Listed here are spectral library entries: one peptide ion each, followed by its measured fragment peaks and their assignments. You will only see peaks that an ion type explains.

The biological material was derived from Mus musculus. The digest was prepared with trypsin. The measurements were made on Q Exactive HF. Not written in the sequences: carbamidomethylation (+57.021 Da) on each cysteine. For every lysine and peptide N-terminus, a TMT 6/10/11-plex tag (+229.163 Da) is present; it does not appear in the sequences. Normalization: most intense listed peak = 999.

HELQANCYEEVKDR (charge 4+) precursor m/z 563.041
133.043 93 C(cam) immonium
136.076 211 Y immonium
158.093 44 y1-NH3
175.119 540 y1
184.118 109 b1^2
200.103 30 int QA
230.170 999 whole tag
242.150 32 int LQ
248.639 192 b2^2
275.081 47 int NC
290.144 32 y2
293.113 49 int YE
305.181 90 b3^2
339.234 197 a1
367.229 714 b1
369.211 86 b4^2
373.739 96 y4^2
438.260 156 y5^2
468.277 135 a2
493.778 33 y6-H2O^2
496.272 951 b2
502.782 107 y6^2
581.361 41 a3
584.315 46 y7^2
609.356 363 b3
630.379 38 y3-NH3
664.331 40 y8^2
721.350 94 y9^2
737.413 94 b4
756.869 45 y10^2
Certainty: 99%

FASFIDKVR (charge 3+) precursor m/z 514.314
120.081 638 F immonium
158.093 93 y1-NH3
175.119 393 y1
230.171 999 whole tag
316.227 325 y3^2
349.244 93 a1
377.239 211 b1
420.281 46 a2
429.340 58 int KV-CO
448.276 168 b2
457.333 49 int KV
473.293 66 int DK
507.313 58 a3
517.298 77 b3-H2O
535.309 341 b3
582.851 64 y8^2
614.419 46 y3-NH3
631.445 60 y3
634.376 53 b7^2
654.383 98 a4
664.367 41 b4-H2O
682.377 185 b4
729.446 61 y4-NH3
746.474 44 y4
910.488 164 b6
1093.657 54 y7
1164.694 57 y8
Certainty: 99%

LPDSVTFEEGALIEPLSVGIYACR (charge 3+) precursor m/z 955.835
120.081 999 F immonium
136.076 147 Y immonium
158.093 62 y1-NH3
175.119 196 y1
183.149 260 int PL-CO
187.071 91 int EG
211.144 150 int PL
221.129 171 int TF-CO
230.170 501 whole tag
241.082 186 int EE-H2O
242.150 69 int GAL
249.123 262 int TF
259.093 180 int EE
277.118 313 int FE
280.166 144 int PLS-H2O
298.103 129 int EEG-H2O
298.176 121 int PLS
315.259 162 a1
316.114 153 int EEG
318.123 153 y2-NH3
335.150 80 y2
343.254 539 b1
378.166 148 int TFE
389.160 76 y3-NH3
406.161 84 int FEE
406.187 96 y3
454.266 80 int PLSVG
552.224 81 y4-NH3
555.334 405 b3
569.250 177 y4
624.355 97 b4-H2O
642.366 427 b4
713.440 183 a5
723.424 106 b5-H2O
739.356 360 y6
741.435 732 b5
824.472 618 b6-H2O
838.424 134 y7
842.482 759 b6
925.456 264 y8
961.558 74 a7
971.541 107 b7-H2O
989.551 304 b7
1038.539 81 y9
1118.594 207 b8
1135.593 941 y10
1246.626 85 y11-H2O
1247.632 116 b9
1264.636 327 y11
1304.657 137 b10
1375.694 157 b11
1377.719 209 y12
Certainty: 99%